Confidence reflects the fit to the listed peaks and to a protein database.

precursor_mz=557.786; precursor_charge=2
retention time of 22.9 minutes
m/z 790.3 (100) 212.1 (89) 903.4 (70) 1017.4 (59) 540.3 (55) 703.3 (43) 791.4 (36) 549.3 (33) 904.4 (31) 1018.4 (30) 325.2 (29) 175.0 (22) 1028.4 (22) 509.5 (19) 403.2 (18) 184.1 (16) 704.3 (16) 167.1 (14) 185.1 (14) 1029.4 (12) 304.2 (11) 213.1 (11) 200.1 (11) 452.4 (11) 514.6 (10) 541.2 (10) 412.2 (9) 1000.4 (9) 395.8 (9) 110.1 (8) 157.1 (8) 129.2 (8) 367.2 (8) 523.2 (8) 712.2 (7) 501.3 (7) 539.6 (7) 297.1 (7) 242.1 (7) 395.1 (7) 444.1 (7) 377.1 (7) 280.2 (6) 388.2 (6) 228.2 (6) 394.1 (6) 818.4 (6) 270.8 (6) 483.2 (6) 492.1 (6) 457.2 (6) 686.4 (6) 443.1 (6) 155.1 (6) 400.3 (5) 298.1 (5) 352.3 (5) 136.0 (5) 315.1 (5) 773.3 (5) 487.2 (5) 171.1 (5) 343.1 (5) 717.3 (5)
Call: PNLSYHVER
Probability: 0.99
Lower-ranked matches: none
Mods: none
Formula: C49H75N15O15
Calculated mass: 1113.5567 Da
Explained intensity: 74%
Bond coverage: 8 of 8
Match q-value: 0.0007
Protein match: Titin (TTN, Q8WZ42)
Organism: Homo sapiens
Termini: one end was not made by the enzyme
Order taken from the database: none
Annotation: 790.3 y6, 212.1 b2, 903.4 y7, 1017.4 y8, 540.3 y4, 703.3 y5, 791.4 y6 isotope, 904.4 y7 isotope, 1018.4 y8 isotope, 325.2 b3, 175.0 y1, 509.5 y8++, 403.2 y3, 184.1 a2, 704.3 y5 isotope, 304.2 y2, 452.4 y7++, 541.2 y4 isotope, 412.2 b4, 1000.4 y8-NH3, 395.8 y6++, 110.1 immonium H, 157.1 y1-H2O, 523.2 y4-NH3, 712.2 b6, 297.1 a3, 395.1 b4-NH3, 394.1 b4-H2O, 686.4 y5-NH3, 352.3 y5++, 136.0 immonium Y, 773.3 y6-NH3

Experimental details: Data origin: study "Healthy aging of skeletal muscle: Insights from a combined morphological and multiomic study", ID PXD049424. This sample is of Homo sapiens origin. Experimental condition: material: skeletal muscle biopsy; clinical group: healthy (no neuromuscular disorder); extract: whole tissue protein lysate, tryptic digest. Enzyme used for proteolysis: trypsin. Tandem mass spectra were obtained on Orbitrap Fusion Lumos by means of HCD fragmentation. The fragment scans are low resolution (about ±0.5 m/z).